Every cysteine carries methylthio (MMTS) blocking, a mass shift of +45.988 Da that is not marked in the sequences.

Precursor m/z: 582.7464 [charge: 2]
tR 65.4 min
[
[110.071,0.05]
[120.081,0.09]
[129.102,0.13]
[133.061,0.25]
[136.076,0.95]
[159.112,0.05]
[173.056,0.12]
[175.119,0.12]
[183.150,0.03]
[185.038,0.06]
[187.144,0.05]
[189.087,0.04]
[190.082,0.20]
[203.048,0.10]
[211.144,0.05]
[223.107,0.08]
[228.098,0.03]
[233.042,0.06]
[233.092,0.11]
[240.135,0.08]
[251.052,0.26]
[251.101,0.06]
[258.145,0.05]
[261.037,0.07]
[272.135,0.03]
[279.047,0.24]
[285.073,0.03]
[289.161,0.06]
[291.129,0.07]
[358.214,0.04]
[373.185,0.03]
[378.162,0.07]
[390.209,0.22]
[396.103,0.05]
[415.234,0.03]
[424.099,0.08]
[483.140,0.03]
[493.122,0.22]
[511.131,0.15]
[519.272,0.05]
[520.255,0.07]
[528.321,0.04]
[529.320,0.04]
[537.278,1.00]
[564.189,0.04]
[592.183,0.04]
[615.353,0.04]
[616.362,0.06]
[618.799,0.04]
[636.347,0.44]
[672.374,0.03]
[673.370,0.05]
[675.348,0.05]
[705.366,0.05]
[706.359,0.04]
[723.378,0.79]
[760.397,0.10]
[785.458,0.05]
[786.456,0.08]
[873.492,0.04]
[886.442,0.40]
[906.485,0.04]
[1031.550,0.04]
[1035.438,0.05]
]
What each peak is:
y1 175.119
y2 289.161
y3 390.209
y4 537.278
y5 636.347
y6 723.378
y7 886.442
y8 1035.438
b2 279.047
y2-NH3 272.135
y3-NH3 373.185
y4-H2O 519.272
y4-NH3 520.255
y6-H2O 705.366
b2-H2O 261.037
b3-H2O 424.099
b4-H2O 511.131
a2 251.052
internal YS-CO 223.107
internal YS-H2O 233.092
internal YS 251.101
imm. F 120.081
imm. Y 136.076
Top candidate: ECYSVFTNR
Confidence in the match: confident
Next best: none close
PTMs: only the fixed ones | Formula: C49H73N13O16S2 | Matched intensity: 67% | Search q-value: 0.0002 | Protein match: Cytochrome P450 3A18 (Cyp3a18, Q64581) | Species: Rattus norvegicus | Neutral mass: 1163.478 Da | Order taken from the database: none

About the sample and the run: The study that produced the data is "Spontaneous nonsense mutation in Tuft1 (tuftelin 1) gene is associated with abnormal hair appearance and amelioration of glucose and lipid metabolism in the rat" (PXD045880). This sample is of Rattus norvegicus origin. Protein digestion was performed with trypsin. The measurements used Orbitrap Exploris 480 as the mass spectrometer and HCD for fragmentation.